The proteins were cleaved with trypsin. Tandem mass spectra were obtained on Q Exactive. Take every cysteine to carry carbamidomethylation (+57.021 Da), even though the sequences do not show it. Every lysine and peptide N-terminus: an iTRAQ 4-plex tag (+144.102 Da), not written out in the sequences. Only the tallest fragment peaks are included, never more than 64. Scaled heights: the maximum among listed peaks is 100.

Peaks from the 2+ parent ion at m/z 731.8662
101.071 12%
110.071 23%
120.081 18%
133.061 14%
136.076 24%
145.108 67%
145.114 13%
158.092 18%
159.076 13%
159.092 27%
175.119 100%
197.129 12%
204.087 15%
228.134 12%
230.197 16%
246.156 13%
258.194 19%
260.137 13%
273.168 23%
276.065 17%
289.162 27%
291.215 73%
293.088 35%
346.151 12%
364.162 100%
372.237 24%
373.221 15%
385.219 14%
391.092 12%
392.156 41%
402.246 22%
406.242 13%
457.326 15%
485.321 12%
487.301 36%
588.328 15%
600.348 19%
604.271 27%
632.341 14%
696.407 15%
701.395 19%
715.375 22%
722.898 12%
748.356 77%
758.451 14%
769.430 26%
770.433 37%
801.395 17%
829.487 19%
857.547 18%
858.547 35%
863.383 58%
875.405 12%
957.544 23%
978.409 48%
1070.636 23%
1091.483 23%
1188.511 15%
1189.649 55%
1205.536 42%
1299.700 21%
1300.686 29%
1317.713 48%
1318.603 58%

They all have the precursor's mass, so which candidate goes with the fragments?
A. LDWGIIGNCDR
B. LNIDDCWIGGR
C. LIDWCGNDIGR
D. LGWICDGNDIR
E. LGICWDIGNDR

Answer: B, LNIDDCWIGGR. Matched b and y ions: 4 for A, 14 for B, 3 for C, 3 for D and 5 for E.

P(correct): 99%
Assignments:
  175.12 y1+
  289.16 y3+
  402.25 y4+
  588.33 y5+
  748.36 y6+
  863.38 y7+
  978.41 y8+
  1205.54 y10+
  258.19 b1+
  372.24 b2+
  485.32 b3+
  600.35 b4+
  715.38 b5+
  875.41 b6+
  158.09 y1-NH3+
  385.22 y4-NH3+
  1188.51 y10-NH3+
  230.20 a1+
  457.33 a3+
  228.13 int. IGG
  391.09 int. DDC
  159.09 imm. W
  145.11 intact tag